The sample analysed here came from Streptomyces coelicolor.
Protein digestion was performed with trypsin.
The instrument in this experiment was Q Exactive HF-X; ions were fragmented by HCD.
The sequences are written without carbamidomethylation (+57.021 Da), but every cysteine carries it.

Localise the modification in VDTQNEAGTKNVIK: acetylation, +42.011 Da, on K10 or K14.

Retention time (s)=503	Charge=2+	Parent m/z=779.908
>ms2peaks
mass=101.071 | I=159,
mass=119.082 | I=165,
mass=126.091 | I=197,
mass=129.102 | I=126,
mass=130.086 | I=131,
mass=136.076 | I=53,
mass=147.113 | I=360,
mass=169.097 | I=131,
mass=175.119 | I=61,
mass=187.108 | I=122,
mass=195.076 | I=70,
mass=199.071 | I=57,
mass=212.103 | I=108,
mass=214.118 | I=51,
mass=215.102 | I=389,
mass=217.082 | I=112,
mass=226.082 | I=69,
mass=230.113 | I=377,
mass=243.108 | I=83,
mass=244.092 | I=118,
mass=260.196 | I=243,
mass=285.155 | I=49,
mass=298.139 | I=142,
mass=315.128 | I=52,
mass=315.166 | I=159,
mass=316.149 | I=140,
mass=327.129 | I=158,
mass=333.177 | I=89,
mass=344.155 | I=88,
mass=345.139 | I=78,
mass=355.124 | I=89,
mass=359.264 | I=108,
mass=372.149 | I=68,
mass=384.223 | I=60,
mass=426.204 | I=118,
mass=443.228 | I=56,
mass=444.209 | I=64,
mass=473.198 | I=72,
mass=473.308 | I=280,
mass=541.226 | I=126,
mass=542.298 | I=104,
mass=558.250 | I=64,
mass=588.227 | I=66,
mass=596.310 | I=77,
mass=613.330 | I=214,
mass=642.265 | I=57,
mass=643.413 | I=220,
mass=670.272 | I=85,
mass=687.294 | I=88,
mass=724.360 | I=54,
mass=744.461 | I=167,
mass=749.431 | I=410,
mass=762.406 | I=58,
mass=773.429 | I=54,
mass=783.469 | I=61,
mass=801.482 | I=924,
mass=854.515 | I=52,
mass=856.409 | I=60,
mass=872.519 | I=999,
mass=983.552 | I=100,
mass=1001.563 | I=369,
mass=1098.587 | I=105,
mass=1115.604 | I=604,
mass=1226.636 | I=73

Modification at K10 explains y1 at 147.113, y2 at 260.196 and y4 at 473.308; modification at K14 does not. Localized to K10: VDTQNEAGTK(+42.01)NVIK.

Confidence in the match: almost certain
Peaks accounted for: [(872.52, "y8"), (801.48, "y7"), (1115.60, "y10"), (215.10, "b2"), (230.11, "TQ internal"), (1001.56, "y9"), (147.11, "y1"), (473.31, "y4"), (260.20, "y2"), (643.41, "y5"), (613.33, "y11-18^2"), (126.09, "imm K(ac)-17"), (744.46, "y6"), (101.07, "imm Q"), (327.13, "DTQ-18 internal"), (298.14, "b3-18"), (316.15, "b3"), (130.09, "y1-17"), (129.10, "y1-18"), (541.23, "b5-17"), (187.11, "a2"), (244.09, "NE internal"), (217.08, "DT internal"), (212.10, "TQ-18 internal"), (359.26, "y3"), (1098.59, "y10-17"), (983.55, "y9-18"), (687.29, "b6"), (344.16, "TQN internal"), (670.27, "b6-17"), (243.11, "QN internal"), (345.14, "DTQ internal"), (1226.64, "y11-17"), (473.20, "TQNE internal"), (226.08, "NE-18 internal"), (372.15, "QNE internal"), (558.25, "b5"), (444.21, "b4"), (783.47, "y7-18"), (384.22, "K(+42.01)NV internal"), (199.07, "DT-18 internal"), (315.13, "NEA internal"), (854.52, "y8-18"), (214.12, "NV internal"), (285.16, "K(+42.01)N internal")]